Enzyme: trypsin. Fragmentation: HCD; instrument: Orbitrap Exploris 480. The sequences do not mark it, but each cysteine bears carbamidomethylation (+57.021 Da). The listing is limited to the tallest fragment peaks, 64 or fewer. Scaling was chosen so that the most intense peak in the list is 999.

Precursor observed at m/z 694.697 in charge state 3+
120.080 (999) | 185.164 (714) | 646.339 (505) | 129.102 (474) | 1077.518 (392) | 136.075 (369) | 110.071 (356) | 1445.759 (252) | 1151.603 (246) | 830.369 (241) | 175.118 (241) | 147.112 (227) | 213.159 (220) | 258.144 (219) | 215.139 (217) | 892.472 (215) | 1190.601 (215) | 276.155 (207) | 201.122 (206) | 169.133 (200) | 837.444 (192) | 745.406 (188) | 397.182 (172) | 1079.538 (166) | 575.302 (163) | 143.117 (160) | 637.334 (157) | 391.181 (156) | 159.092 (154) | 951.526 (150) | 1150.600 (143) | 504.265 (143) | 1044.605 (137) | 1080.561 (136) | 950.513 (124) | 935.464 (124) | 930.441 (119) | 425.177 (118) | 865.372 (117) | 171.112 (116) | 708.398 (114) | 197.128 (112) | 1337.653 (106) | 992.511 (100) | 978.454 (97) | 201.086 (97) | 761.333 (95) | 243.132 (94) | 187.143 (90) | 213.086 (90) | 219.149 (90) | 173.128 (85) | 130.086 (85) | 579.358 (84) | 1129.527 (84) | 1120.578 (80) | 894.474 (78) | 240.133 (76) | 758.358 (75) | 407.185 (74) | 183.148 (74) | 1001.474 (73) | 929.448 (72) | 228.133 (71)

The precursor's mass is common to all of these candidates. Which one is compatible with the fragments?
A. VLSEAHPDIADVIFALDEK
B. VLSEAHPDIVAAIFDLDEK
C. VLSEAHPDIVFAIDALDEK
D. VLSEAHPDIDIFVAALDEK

D; VLSEAHPDIDIFVAALDEK. Matched fragment ions of the b and y series: 10 for A, 9 for B, 10 for C and 15 for D.

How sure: 99%
Peak annotations: y1+ 147.11, y2+ 276.16, y3+ 391.18, y4+ 504.27, y5+ 575.30, y6+ 646.34, y7+ 745.41, y8+ 892.47, y10+ 1120.58, y13+ 1445.76, y17++ 935.46, b2+ 213.16, b6+ 637.33, b10+ 1077.52, b11+ 1190.60, y1-H2O+ 129.10, y1-NH3+ 130.09, y2-H2O+ 258.14, b16-H2O++ 837.44, a2+ 185.16, internal VA-CO 143.12, internal VA 171.11, internal LS-CO 173.13, internal EA 201.09, internal LS 201.12, internal PD 213.09, internal SEAH 425.18, immonium H 110.07, immonium F 120.08